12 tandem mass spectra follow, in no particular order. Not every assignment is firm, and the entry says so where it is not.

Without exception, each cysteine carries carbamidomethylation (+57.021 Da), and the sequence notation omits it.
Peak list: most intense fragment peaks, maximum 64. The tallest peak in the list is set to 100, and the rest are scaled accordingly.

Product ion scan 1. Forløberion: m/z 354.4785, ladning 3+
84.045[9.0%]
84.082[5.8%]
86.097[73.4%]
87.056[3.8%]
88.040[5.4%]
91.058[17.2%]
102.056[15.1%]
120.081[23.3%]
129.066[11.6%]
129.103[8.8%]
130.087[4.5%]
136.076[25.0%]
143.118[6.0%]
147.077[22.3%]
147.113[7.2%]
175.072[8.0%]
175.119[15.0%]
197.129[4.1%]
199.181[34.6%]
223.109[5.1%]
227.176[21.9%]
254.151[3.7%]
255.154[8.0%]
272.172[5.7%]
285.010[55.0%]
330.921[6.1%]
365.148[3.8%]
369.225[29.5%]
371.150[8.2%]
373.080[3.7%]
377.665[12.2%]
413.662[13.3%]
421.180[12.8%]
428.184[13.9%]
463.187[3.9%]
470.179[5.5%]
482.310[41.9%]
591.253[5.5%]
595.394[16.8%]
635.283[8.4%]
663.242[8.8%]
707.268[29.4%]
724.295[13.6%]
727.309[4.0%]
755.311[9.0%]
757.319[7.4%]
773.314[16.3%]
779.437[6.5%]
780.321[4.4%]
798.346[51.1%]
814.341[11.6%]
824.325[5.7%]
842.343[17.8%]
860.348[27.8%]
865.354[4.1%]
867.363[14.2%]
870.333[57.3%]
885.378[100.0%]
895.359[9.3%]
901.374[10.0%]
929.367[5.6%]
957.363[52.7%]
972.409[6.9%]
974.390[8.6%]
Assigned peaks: none
Candidates: unidentified

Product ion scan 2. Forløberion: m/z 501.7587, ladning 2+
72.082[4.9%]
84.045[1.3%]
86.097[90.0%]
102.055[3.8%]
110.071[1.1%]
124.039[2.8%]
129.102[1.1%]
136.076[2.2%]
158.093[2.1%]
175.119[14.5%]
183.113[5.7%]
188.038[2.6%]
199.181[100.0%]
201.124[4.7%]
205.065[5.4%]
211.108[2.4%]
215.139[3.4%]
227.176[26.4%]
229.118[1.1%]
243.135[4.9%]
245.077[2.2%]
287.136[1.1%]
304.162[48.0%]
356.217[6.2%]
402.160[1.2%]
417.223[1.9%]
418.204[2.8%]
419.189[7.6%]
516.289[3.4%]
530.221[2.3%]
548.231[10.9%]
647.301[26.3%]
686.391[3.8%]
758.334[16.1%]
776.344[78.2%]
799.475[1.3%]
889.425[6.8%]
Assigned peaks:
175.12  y1 +R
647.30  y5
776.34  y6 +E
889.43  y7 +L
227.18  b2 +LL
356.22  b3 +E
158.09  y1-NH3
758.33  y6-H2O
199.18  a2
215.14  int. LE-CO
243.14  int. LE
84.05  imm. E-H2O
86.10  imm. L/I
102.06  imm. E
Candidates:
* LLEM[Oxidation]PPMR (doubtful)
* LLEMPPM[Oxidation]R (doubtful)

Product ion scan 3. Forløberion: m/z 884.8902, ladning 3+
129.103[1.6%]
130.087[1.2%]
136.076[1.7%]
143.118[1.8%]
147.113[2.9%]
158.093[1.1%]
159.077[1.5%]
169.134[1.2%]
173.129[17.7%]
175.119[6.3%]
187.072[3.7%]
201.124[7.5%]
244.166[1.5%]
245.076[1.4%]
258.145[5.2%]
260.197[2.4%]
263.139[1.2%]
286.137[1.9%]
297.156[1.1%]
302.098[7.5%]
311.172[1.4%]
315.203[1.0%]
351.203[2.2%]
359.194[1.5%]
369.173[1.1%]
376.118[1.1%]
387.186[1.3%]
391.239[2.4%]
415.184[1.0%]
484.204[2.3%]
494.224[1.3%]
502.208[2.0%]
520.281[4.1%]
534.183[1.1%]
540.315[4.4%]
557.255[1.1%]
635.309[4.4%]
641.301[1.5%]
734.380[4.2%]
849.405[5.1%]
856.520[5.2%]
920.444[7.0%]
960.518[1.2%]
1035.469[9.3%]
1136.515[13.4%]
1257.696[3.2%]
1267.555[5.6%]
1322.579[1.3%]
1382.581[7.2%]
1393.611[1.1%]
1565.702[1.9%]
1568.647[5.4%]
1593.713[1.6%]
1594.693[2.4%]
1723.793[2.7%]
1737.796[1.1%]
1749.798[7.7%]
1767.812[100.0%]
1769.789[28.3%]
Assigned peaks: none
Candidates: no peptide assigned

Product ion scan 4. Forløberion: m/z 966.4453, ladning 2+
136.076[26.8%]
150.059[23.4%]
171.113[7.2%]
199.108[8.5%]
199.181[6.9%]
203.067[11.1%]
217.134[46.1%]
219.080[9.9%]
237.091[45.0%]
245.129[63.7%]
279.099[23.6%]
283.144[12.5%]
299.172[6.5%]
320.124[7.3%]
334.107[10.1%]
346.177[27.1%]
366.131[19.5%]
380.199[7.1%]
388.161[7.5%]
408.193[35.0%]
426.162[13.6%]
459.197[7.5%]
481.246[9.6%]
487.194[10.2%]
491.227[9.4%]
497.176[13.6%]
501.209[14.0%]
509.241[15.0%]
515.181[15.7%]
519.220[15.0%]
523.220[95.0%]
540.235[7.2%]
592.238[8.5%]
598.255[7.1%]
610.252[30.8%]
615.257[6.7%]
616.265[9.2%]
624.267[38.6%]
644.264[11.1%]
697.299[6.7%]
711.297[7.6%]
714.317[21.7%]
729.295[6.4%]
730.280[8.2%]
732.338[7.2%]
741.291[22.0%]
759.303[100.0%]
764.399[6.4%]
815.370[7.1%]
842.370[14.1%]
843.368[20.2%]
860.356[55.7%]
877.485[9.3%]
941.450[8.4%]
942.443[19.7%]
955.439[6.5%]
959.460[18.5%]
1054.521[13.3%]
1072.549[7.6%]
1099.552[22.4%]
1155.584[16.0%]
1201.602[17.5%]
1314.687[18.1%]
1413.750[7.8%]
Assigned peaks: none
Candidates: unidentified

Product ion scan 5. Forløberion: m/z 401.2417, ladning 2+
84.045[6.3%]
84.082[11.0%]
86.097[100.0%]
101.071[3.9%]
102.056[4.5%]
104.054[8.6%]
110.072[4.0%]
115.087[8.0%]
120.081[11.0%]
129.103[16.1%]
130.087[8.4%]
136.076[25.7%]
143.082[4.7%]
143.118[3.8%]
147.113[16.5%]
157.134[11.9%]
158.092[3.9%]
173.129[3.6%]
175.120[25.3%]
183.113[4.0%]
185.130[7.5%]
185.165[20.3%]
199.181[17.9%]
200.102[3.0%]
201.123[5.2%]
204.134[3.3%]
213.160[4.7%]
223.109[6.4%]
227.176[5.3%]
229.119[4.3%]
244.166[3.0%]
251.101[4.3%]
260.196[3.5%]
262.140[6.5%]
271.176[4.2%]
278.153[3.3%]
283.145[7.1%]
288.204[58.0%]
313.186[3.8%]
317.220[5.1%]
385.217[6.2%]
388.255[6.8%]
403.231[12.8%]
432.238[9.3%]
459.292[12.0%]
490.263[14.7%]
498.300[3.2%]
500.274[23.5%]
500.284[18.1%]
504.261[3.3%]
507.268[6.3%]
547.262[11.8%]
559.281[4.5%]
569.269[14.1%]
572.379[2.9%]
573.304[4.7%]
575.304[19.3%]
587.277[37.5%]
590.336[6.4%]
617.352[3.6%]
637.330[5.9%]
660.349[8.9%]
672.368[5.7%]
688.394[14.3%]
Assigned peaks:
147.11  y1 +K
262.14  y2 +D
575.30  y5 +ALE
688.39  y6 +L
227.18  b2 +LL
129.10  y1-H2O
130.09  y1-NH3
199.18  a2
84.05  imm. E-H2O
84.08  imm. K-NH3
86.10  imm. L/I
102.06  imm. E
Candidates:
* LLALEDK (fairly confident)
Monoisotopic mass: 800.4644 Da
Explained intensity: 32%
Backbone bonds with an ion: 4 of 6

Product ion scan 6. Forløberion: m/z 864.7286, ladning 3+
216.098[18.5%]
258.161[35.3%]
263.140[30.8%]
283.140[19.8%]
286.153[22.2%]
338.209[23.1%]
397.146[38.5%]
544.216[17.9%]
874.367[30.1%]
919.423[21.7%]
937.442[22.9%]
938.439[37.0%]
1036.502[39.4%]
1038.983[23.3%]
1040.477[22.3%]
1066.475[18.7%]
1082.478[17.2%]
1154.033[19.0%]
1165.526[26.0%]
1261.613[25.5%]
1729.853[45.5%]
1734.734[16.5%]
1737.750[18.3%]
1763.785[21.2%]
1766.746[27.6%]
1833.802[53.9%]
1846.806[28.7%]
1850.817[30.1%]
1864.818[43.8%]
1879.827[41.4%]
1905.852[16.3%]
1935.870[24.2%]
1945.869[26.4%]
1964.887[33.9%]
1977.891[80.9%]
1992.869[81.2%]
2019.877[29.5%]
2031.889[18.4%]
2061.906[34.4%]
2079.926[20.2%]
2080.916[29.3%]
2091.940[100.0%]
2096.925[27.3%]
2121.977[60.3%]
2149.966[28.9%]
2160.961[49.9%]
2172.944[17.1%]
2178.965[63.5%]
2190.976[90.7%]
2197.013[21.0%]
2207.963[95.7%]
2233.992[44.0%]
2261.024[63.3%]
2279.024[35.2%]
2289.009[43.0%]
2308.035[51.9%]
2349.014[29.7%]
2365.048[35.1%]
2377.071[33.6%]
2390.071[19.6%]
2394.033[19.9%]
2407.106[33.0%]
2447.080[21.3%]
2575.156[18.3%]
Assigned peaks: none
Candidates: none found

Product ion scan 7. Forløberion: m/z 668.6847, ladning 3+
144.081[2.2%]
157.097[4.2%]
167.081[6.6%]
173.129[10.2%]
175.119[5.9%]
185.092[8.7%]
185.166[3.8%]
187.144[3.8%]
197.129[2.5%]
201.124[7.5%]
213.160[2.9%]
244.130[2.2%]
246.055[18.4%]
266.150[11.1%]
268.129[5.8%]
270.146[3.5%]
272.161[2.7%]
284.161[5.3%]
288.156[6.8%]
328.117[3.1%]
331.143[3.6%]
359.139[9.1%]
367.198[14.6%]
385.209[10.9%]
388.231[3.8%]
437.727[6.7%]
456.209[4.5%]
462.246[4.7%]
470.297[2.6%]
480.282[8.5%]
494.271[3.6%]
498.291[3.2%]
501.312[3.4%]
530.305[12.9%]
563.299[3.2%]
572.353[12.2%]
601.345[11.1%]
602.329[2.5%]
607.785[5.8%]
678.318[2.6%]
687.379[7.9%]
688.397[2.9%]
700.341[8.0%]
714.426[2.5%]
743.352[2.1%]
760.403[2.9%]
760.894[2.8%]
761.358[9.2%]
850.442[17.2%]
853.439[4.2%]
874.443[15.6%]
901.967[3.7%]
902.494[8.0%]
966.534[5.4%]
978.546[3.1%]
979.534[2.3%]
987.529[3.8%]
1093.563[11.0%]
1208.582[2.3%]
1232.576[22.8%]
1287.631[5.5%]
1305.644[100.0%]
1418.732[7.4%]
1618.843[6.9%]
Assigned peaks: none
Candidates: unknown

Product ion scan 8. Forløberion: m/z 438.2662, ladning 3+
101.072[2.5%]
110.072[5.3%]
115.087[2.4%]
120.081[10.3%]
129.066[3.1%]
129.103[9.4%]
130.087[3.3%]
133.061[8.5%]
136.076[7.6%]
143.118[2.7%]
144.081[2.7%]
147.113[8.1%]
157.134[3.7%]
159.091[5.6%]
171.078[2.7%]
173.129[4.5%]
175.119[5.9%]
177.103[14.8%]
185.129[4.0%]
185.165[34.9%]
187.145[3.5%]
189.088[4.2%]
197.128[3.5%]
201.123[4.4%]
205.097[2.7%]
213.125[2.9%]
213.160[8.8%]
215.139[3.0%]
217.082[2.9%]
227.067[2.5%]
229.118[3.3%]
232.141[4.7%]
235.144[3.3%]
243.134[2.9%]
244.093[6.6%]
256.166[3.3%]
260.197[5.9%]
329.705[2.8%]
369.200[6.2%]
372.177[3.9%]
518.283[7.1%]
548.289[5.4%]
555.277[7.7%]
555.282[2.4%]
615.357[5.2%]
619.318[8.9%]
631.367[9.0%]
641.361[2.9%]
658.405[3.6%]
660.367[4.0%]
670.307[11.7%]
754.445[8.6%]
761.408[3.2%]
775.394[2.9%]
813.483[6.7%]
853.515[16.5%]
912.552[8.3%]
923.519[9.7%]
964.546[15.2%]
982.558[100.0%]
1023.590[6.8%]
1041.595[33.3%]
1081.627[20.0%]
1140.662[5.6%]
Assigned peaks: none
Candidates: no confident match

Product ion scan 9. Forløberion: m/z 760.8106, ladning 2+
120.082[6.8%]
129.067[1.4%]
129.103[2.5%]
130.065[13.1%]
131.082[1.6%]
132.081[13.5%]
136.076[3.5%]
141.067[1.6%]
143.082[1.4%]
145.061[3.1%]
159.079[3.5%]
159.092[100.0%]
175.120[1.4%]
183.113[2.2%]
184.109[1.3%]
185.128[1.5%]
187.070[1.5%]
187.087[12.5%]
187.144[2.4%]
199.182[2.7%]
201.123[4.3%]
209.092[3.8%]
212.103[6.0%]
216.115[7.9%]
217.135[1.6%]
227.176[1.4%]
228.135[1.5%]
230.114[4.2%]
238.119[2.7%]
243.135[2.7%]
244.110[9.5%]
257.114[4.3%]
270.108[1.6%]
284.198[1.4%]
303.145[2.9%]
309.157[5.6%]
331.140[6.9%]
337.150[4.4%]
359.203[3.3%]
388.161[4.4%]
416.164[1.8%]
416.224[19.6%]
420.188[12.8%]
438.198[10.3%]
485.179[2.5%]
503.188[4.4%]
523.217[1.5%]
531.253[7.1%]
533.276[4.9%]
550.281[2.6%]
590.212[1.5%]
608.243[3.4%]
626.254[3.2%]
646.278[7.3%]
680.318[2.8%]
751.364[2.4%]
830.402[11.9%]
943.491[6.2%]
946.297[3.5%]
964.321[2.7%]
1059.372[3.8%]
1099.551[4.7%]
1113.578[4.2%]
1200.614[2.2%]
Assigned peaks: none
Candidates: not identified

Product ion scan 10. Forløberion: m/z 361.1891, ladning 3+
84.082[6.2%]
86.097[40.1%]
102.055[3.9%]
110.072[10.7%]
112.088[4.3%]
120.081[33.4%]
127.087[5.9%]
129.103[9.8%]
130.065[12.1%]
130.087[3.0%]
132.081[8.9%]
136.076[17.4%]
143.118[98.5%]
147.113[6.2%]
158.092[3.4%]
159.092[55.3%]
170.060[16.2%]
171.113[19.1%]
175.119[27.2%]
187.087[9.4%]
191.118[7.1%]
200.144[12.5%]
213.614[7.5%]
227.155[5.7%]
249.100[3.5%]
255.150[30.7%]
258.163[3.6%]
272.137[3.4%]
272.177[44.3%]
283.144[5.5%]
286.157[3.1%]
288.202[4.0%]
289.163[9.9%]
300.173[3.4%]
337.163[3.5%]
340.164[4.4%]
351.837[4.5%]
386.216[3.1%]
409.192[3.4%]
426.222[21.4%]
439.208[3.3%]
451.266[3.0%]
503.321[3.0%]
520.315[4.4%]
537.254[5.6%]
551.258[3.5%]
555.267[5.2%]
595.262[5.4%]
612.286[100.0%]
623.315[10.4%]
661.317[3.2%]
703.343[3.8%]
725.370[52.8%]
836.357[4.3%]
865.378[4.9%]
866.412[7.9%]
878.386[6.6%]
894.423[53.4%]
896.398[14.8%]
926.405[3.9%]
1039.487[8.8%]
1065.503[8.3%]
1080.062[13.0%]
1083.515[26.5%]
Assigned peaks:
175.12  y1 +R
289.16  y2 +N
426.22  y3 +H
213.61  y3++
555.27  y4 +E
612.29  y5 +G
725.37  y6 +L
171.11  b2 +AV
158.09  y1-NH3
272.14  y2-NH3
409.19  y3-NH3
537.25  y4-H2O
595.26  y5-NH3
894.42  y7-NH3
143.12  a2
258.16  int. VW-CO
272.18  int. WL-CO
286.16  int. VW
300.17  int. WL
86.10  imm. L/I
102.06  imm. E
110.07  imm. H
112.09  imm. R-NH3
159.09  imm. W
Candidates:
* AVWLGEHNR (confident)
Monoisotopic mass: 1080.5465 Da
Explained intensity: 63%
Backbone bonds with an ion: 7 of 8

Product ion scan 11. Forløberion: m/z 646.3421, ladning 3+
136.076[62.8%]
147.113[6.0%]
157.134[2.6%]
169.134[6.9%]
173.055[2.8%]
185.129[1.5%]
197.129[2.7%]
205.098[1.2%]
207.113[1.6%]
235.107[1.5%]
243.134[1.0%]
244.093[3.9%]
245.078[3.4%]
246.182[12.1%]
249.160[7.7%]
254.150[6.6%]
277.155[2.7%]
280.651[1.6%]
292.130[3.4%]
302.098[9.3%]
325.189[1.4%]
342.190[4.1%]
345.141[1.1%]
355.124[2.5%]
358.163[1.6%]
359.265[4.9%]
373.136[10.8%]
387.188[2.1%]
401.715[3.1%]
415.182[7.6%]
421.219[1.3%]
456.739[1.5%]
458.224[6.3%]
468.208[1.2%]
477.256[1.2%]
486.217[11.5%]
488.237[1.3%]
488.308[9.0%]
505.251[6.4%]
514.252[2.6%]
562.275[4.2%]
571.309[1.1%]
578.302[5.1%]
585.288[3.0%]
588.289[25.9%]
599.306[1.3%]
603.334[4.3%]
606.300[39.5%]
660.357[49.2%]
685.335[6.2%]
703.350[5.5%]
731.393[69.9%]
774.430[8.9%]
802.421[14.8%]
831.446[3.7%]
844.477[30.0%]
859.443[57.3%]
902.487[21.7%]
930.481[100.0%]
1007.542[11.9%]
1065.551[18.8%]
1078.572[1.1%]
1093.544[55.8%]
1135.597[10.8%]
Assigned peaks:
147.11  y1 +K
246.18  y2 +V
359.27  y3 +I
488.31  y4 +E
603.33  y5 +D
660.36  y6 +G
731.39  y7 +A
844.48  y8 +L
1007.54  y9 +Y
1078.57  y10 +A
1135.60  y11 +G
342.19  b3 +RGQ
505.25  b4 +Y
606.30  b5 +T
703.35  b6 +P
802.42  b7 +V
401.72  b7++
859.44  b8 +G
930.48  b9 +A
1093.54  b10 +Y
588.29  b5-H2O
685.34  b6-H2O
421.22  b8-H2O++
456.74  b9-H2O++
477.26  a4
578.30  a5
774.43  a7
831.45  a8
902.49  a9
1065.55  a10
157.13  int. LA-CO
169.13  int. PV-CO
173.06  int. GD
185.13  int. LA
197.13  int. PV
207.11  int. AY-CO
235.11  int. AY
243.13  int. EI
244.09  int. AGD
245.08  int. DE
249.16  int. YL-CO
254.15  int. PVG
277.16  int. YL
292.13  int. QY
302.10  int. GDE
325.19  int. PVGA
358.16  int. DEI
373.14  int. AGDE
415.18  int. GDEI
136.08  imm. Y
Candidates:
* RGQYTPVGAYLAGDEIVK (confident)
Monoisotopic mass: 1936.0054 Da
Explained intensity: 95%
Backbone bonds with an ion: 15 of 17

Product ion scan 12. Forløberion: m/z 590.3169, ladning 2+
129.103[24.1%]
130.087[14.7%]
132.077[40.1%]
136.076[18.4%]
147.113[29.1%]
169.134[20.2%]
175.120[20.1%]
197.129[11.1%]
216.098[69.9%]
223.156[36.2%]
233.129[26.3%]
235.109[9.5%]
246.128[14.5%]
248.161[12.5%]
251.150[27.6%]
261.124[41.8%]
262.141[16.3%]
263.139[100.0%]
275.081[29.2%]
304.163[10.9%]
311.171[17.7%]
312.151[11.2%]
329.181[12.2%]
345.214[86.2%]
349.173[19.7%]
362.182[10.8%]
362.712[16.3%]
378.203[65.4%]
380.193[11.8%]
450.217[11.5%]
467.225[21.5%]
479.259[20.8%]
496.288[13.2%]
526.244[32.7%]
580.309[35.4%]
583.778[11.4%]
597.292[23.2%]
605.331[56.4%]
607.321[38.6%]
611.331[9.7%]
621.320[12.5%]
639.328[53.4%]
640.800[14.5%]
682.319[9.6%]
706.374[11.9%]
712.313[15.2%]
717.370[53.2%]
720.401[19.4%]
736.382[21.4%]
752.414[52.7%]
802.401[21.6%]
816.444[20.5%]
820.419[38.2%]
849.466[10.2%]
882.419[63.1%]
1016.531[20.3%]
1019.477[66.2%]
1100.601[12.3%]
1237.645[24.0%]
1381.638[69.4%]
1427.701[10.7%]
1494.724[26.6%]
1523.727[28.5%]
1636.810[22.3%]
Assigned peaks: none
Candidates: no confident match

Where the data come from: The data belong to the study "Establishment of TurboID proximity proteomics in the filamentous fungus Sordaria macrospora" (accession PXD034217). Source organism: Sordaria macrospora. Mycelium ground in liquid nitrogen, lysed, SDS-denatured; biotinylated proteins enriched on Strep-Tactin Sepharose, short SDS-PAGE, in-gel trypsin digest, C18 StageTips; nanoLC C18 50 cm, Q Exactive HF, HCD, label-free quantification (MaxQuant). The proteins underwent trypsin digestion. The experiment used Q Exactive HF as its mass spectrometer. Multiply charged fragments may be listed at their singly charged m/z, since the data were charge-deconvoluted.